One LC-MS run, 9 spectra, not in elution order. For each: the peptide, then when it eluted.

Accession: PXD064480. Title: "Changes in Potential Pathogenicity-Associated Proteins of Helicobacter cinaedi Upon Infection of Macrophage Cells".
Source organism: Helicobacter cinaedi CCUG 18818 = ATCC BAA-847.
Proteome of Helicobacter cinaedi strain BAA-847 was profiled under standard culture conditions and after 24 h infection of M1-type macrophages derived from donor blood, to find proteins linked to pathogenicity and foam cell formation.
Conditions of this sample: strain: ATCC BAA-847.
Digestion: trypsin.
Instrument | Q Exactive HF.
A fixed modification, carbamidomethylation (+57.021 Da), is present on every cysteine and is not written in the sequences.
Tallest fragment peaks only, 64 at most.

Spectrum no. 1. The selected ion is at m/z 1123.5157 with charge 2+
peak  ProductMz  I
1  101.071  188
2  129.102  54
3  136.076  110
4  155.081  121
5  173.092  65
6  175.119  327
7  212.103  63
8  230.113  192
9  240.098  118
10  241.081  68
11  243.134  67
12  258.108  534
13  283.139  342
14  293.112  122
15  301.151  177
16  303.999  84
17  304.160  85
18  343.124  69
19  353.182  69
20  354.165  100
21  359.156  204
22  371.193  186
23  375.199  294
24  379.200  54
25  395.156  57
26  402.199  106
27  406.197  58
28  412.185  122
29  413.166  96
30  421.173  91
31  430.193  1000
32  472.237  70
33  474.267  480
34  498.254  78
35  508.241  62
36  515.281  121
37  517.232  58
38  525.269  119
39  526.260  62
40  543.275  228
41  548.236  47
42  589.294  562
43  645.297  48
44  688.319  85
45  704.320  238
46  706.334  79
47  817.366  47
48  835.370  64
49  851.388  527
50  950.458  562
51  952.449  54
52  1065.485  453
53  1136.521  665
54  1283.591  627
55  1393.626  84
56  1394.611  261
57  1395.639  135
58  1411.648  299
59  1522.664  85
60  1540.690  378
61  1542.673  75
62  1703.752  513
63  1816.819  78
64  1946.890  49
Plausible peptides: {"ATQEIYEQFADVFDDVAER": "firm"}
Annotation: {"101.071": "Imm-Q", "136.076": "Imm-Y", "155.081": "b2-H2O", "173.092": "b2", "175.119": "y1", "212.103": "int. TQ-H2O", "230.113": "int. TQ", "240.098": "int. QE-H2O", "243.134": "int. EI", "258.108": "int. QE", "283.139": "b3-H2O", "293.112": "int. YE", "301.151": "b3", "304.160": "y2", "353.182": "int. QEI-H2O", "359.156": "int. TQE", "371.193": "int. QEI", "375.199": "y3", "402.199": "a4", "406.197": "int. EIY", "412.185": "b4-H2O", "413.166": "b4-NH3", "421.173": "int. YEQ", "430.193": "b4", "472.237": "int. TQEI", "474.267": "y4", "515.281": "a5", "525.269": "b5-H2O", "543.275": "b5", "589.294": "y5", "704.320": "y6", "706.334": "b6", "817.366": "b7-H2O", "851.388": "y7", "950.458": "y8", "1065.485": "y9", "1136.521": "y10", "1283.591": "y11", "1393.626": "y12-H2O", "1394.611": "y12-NH3", "1395.639": "b12", "1411.648": "y12", "1540.690": "y13", "1703.752": "y14"}
RT: 121.5 min

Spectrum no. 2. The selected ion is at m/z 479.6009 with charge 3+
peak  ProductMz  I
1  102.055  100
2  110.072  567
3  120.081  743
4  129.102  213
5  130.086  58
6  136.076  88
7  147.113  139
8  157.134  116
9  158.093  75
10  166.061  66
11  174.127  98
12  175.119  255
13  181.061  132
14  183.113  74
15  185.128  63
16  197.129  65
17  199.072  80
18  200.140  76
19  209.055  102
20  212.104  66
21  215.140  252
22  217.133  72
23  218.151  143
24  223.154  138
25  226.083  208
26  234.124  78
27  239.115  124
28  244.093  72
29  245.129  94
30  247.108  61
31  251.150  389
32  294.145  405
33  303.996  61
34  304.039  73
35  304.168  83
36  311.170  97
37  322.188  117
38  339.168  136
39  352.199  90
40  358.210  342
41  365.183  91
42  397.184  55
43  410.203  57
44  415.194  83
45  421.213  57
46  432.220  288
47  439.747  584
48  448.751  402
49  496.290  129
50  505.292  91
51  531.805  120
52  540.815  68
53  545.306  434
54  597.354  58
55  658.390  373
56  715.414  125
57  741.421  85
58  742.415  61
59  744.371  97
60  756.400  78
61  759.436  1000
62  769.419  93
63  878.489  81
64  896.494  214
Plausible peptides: {"ENLALHTLLQER": "firm"}
Annotation: {"102.055": "a1", "110.072": "Imm-H", "157.134": "int. LA-CO", "158.093": "y1-NH3", "175.119": "y1", "185.128": "int. LA", "197.129": "int. TL-H2O", "215.140": "int. TL", "223.154": "int. LH-CO", "226.083": "b2-H2O", "239.115": "int. HT", "244.093": "b2", "251.150": "int. LH", "322.188": "int. ALH", "339.168": "b3-H2O", "352.199": "int. LHT", "410.203": "b4-H2O", "415.194": "y3-NH3", "432.220": "y3", "439.747": "y7-H2O++", "448.751": "y7++", "496.290": "y8-H2O++", "505.292": "y8++", "531.805": "y9-H2O++", "540.815": "y9++", "545.306": "y4", "597.354": "y10++", "658.390": "y5", "741.421": "y6-H2O", "742.415": "y6-NH3", "759.436": "y6", "878.489": "y7-H2O", "896.494": "y7"}
RT: 82.0 min

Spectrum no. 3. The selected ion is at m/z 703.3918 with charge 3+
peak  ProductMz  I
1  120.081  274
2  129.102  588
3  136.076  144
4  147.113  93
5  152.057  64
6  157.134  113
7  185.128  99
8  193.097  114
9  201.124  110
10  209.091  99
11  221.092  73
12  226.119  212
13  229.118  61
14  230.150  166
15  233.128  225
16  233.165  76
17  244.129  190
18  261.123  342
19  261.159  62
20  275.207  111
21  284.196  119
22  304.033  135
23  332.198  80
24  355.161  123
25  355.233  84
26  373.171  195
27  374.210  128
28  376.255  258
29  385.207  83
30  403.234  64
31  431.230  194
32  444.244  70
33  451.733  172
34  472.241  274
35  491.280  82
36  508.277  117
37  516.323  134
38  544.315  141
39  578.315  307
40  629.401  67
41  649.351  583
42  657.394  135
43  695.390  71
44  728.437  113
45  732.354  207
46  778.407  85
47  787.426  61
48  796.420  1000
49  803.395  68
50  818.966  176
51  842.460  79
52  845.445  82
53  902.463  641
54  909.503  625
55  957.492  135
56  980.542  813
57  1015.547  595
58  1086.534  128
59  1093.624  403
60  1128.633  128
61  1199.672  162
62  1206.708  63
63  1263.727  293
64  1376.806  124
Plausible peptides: {"DKEVPYIGLLALFASDTKK": "firm"}
Annotation: {"120.081": "Imm-F", "129.102": "y1-H2O", "136.076": "Imm-Y", "147.113": "y1", "157.134": "int. LA-CO", "185.128": "int. LA", "201.124": "int. EV-CO", "226.119": "b2-H2O", "229.118": "int. EV", "230.150": "int. TK", "233.128": "int. PY-CO", "233.165": "int. LF-CO", "244.129": "b2", "261.123": "int. PY", "261.159": "int. LF", "275.207": "y2", "284.196": "int. IGL", "332.198": "int. ALF", "355.161": "b3-H2O", "355.233": "int. GLLA", "373.171": "b3", "374.210": "int. PYI", "376.255": "y3", "403.234": "int. ALFA", "431.230": "int. PYIG", "444.244": "a4", "451.733": "b8++", "472.241": "b4", "491.280": "y4", "508.277": "b9++", "544.315": "int. PYIGL", "578.315": "y5", "649.351": "y6", "657.394": "int. PYIGLL", "732.354": "b6", "778.407": "y7-H2O", "796.420": "y7", "818.966": "y15++", "845.445": "b7", "902.463": "b8", "909.503": "y8", "980.542": "y9", "1015.547": "b9", "1093.624": "y10", "1128.633": "b10", "1199.672": "b11", "1206.708": "y11", "1263.727": "y12", "1376.806": "y13"}
RT: 119.1 min

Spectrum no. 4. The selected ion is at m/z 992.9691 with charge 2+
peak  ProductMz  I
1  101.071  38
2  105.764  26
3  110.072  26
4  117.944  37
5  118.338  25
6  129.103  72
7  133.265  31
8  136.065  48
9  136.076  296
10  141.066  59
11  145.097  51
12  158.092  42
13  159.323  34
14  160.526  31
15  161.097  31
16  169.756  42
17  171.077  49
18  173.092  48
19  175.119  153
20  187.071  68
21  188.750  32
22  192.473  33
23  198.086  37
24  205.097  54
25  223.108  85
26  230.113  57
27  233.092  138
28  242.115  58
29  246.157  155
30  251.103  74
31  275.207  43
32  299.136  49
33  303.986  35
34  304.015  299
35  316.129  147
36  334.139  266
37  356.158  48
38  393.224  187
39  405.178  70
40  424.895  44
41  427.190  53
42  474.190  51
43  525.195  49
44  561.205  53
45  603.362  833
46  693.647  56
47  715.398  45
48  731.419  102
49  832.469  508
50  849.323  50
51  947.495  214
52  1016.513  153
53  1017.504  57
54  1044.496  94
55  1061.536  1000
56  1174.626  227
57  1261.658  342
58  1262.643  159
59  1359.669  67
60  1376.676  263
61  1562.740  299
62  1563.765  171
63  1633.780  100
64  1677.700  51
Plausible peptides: {"YSTAGEDSINDTQPIFAR": "firm"}
Annotation: {"101.071": "Imm-Q", "136.076": "Imm-Y", "145.097": "int. TA-CO", "158.092": "y1-NH3", "173.092": "int. TA", "175.119": "y1", "187.071": "int. GE", "223.108": "a2", "230.113": "int. TQ", "233.092": "b2-H2O", "246.157": "y2", "251.103": "b2", "334.139": "b3-H2O", "393.224": "y3", "405.178": "b4-H2O", "603.362": "y5", "731.419": "y6", "832.469": "y7", "947.495": "y8", "1061.536": "y9", "1174.626": "y10", "1261.658": "y11", "1359.669": "y12-NH3", "1376.676": "y12", "1562.740": "y14", "1633.780": "y15"}
RT: 85.0 min

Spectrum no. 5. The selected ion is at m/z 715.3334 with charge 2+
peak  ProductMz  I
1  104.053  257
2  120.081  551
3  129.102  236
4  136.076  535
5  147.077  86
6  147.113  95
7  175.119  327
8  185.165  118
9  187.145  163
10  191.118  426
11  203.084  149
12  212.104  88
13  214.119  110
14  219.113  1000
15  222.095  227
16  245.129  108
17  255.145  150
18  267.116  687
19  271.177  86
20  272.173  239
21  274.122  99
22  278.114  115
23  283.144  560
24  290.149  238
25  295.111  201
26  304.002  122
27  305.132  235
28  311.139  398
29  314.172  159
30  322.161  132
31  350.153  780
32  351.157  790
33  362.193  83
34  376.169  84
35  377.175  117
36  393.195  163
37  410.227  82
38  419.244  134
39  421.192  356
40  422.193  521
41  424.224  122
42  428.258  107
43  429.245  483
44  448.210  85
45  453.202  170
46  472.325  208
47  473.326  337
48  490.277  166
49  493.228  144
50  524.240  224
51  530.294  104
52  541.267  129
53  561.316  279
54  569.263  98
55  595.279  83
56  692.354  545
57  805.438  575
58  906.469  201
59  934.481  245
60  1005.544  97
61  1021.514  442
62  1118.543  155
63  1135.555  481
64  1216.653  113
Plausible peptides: {"MYNSEIMAAFPR": "firm"}
Annotation: {"104.053": "Imm-M", "120.081": "Imm-F", "136.076": "Imm-Y", "175.119": "y1", "255.145": "y2-NH3", "267.116": "a2", "272.173": "y2", "274.122": "int. MAA", "290.149": "int. AAF", "295.111": "b2", "419.244": "y3", "421.192": "int. MAAF", "490.277": "y4", "561.316": "y5", "692.354": "y6", "805.438": "y7", "934.481": "y8", "1021.514": "y9", "1135.555": "y10"}
Probably mixed in: FYLVNVYTPNAK, 2+, precursor 714.88. Ions: y1 147.113, b2 311.139, b3 424.224, y4 429.245, y5 530.294, y8 906.469
RT: 99.8 min

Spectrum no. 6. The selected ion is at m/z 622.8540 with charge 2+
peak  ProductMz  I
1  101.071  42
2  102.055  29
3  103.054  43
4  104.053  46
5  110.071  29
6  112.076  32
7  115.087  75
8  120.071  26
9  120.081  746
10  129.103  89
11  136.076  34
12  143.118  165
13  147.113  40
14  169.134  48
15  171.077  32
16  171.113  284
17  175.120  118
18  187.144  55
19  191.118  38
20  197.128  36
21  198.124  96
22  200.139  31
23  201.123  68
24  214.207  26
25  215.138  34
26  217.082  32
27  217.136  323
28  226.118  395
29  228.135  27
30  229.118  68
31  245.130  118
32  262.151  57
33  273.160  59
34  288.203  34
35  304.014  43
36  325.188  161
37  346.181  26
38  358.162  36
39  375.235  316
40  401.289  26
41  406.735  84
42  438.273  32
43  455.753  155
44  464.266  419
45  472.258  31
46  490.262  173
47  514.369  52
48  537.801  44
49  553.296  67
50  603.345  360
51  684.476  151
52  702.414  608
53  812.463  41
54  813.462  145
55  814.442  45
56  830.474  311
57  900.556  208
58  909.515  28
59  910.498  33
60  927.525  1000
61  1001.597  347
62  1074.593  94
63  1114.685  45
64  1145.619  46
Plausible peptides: {"VAFPQVIDISR": "firm"}
Annotation: {"101.071": "Imm-Q", "120.081": "Imm-F", "143.118": "a2", "171.113": "b2", "175.120": "y1", "198.124": "int. PQ-CO", "200.139": "int. QV-CO", "201.123": "int. IS", "226.118": "int. PQ", "228.135": "int. QV", "229.118": "int. ID", "262.151": "y2", "325.188": "int. PQV", "375.235": "y3", "406.735": "y7-H2O++", "438.273": "int. PQVI", "455.753": "y8-NH3++", "464.266": "y8++", "472.258": "int. FPQV", "490.262": "y4", "537.801": "y9++", "553.296": "int. PQVID", "603.345": "y5", "702.414": "y6", "812.463": "y7-H2O", "830.474": "y7", "909.515": "y8-H2O", "910.498": "y8-NH3", "927.525": "y8", "1074.593": "y9"}
Probably mixed in: MLTSEGILIIR, 2+, precursor 623.37. Ions: b2 245.130, y2 288.203, b3 346.181, y3 401.289, y4 514.369, y6 684.476, y8 900.556, y9 1001.597, y10 1114.685
RT: 105.5 min

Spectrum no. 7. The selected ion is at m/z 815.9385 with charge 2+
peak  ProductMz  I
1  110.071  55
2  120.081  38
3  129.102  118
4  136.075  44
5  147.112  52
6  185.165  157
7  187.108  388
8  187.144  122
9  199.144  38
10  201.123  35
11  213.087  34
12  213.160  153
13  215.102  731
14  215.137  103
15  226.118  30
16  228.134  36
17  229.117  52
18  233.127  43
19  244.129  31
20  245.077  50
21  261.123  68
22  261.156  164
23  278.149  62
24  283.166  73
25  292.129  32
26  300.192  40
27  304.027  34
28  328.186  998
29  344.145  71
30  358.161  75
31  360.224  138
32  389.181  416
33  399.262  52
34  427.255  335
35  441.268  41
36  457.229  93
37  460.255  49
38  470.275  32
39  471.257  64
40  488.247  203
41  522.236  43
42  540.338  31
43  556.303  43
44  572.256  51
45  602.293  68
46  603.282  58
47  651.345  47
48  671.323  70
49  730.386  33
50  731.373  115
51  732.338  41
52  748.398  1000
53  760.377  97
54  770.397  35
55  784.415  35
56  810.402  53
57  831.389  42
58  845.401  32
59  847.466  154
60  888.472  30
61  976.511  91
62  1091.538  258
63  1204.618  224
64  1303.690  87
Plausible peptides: {"DVIVIDEVPYQVNK": "firm"}
Annotation: {"129.102": "y1-H2O", "136.075": "Imm-Y", "147.112": "y1", "185.165": "int. VI-CO", "187.108": "a2", "201.123": "int. ID-CO", "213.160": "int. VI", "215.102": "b2", "228.134": "int. QV", "229.117": "int. ID", "233.127": "int. PY-CO", "244.129": "y2-NH3", "245.077": "int. DE", "261.123": "int. PY", "261.156": "y2", "292.129": "int. YQ", "300.192": "a3", "328.186": "b3", "344.145": "int. DEV", "358.161": "int. IDE", "360.224": "y3", "389.181": "int. PYQ", "399.262": "a4", "427.255": "b4", "441.268": "int. IVID", "457.229": "int. VIDE", "470.275": "y4-H2O", "471.257": "y4-NH3", "488.247": "int. VPYQ", "540.338": "b5", "602.293": "int. PYQVN", "651.345": "y5", "731.373": "y6-NH3", "748.398": "y6", "784.415": "b7", "847.466": "y7", "976.511": "y8", "1091.538": "y9", "1204.618": "y10", "1303.690": "y11"}
RT: 106.9 min

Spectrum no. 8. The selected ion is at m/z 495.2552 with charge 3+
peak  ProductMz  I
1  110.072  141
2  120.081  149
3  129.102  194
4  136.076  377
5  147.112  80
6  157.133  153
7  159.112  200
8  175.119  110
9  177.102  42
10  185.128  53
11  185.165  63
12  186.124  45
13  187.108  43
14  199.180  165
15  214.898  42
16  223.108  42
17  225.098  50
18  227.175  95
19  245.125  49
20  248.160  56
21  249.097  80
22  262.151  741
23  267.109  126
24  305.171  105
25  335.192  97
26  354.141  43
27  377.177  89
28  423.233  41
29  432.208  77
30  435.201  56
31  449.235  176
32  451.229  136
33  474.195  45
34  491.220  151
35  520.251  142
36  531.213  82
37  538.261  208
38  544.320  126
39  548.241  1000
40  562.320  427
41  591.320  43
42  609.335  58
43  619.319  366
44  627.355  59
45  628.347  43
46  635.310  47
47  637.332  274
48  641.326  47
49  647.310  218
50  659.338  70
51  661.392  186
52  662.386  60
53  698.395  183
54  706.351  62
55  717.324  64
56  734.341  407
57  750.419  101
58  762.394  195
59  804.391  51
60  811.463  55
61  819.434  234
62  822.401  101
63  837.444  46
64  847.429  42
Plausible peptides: {"AIEHSVISVGNDSR": "firm"}
Annotation: {"110.072": "Imm-H", "157.133": "a2", "159.112": "int. SV-CO", "175.119": "y1", "185.128": "b2", "187.108": "int. SV", "225.098": "int. HS", "245.125": "y2-NH3", "249.097": "int. EH-H2O", "262.151": "y2", "267.109": "int. EH", "354.141": "int. EHS", "377.177": "y3", "423.233": "a4", "451.229": "b4", "474.195": "y4-NH3", "491.220": "y4", "520.251": "b5-H2O", "531.213": "y5-NH3", "538.261": "b5", "548.241": "y5", "609.335": "a6", "619.319": "b6-H2O", "637.332": "b6", "647.310": "y6", "734.341": "y7", "750.419": "b7", "819.434": "b8-H2O", "837.444": "b8", "847.429": "y8"}
Probably mixed in: GKLESGSYVLNSTK, 3+, precursor 494.93. Ions: y1 147.112, b2 186.124, y2 248.160, y3 335.192, y4 449.235, y5 562.320, b7 659.338, b8 822.401
RT: 47.4 min

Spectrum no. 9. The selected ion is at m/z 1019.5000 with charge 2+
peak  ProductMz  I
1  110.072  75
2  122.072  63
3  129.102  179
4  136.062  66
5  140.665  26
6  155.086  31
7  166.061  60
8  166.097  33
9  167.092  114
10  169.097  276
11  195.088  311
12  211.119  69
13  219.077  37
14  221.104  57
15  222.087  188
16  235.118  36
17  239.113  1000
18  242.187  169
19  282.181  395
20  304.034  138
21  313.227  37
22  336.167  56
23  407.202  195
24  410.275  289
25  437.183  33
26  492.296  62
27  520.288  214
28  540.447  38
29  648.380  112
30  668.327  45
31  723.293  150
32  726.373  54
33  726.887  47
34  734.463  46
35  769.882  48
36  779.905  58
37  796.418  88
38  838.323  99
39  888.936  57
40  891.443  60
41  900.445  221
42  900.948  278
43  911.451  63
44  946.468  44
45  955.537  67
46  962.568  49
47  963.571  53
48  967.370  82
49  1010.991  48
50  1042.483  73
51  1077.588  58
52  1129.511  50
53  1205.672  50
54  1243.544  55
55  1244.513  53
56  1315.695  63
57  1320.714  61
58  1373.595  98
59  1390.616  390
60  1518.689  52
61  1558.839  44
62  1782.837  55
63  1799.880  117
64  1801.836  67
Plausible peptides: {"THPALKPLNVEDKDMSNE": "firm"}
Annotation: {"110.072": "Imm-H", "169.097": "int. PA", "211.119": "a2", "219.077": "int. MS", "221.104": "b2-H2O", "235.118": "int. HP", "239.113": "b2", "242.187": "int. LK", "282.181": "int. PAL", "336.167": "b3", "407.202": "b4", "410.275": "int. PALK", "492.296": "a5", "520.288": "b5", "648.380": "b6", "668.327": "int. PLNVED", "723.293": "y6", "779.905": "b14++", "838.323": "y7", "888.936": "b16++", "891.443": "y16-H2O++", "900.445": "y16++", "900.948": "y16++ iso1", "955.537": "b9-NH3", "967.370": "y8", "1010.991": "p-NH3++", "1315.695": "b12", "1373.595": "y12-NH3", "1390.616": "y12", "1518.689": "y13", "1558.839": "b14", "1782.837": "y16-NH3", "1799.880": "y16"}
RT: 52.9 min